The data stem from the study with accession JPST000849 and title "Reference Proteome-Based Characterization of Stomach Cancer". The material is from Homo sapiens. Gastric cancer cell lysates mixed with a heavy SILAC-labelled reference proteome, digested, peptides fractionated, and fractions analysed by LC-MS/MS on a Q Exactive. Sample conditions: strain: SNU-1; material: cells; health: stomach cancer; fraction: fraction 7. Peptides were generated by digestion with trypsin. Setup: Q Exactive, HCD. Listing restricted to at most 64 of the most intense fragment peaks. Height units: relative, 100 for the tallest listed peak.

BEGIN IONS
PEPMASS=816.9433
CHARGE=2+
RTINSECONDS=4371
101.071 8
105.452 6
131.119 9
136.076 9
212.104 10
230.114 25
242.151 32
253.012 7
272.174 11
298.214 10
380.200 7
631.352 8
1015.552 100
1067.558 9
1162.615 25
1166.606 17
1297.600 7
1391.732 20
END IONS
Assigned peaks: [(101.071, "imm. Q"), (136.076, "imm. Y"), (212.104, "internal QT-H2O"), (230.114, "internal QT"), (242.151, "b2"), (631.352, "y5"), (1015.552, "y9"), (1162.615, "y10"), (1391.732, "y12")]
Proposed peptide: LQTQFPSTVSTVYR[Label:13C(6)]
Assignment confidence: 0.85
Could also be: n/a
Modifications: a heavy SILAC label on R14 | Calculated monoisotopic mass: 1631.8615 Da | Precursor error: +6.5 ppm | Share of listed intensity explained: 74% | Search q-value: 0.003 | Protein match: Cytoplasmic tRNA 2-thiolation protein 2 (CTU2, Q2VPK5) | Location: 353-366 | Protein's organism: Homo sapiens | Residues whose order the peaks leave open: L1-Q2, T3-Q4, P6-V9, S10-R14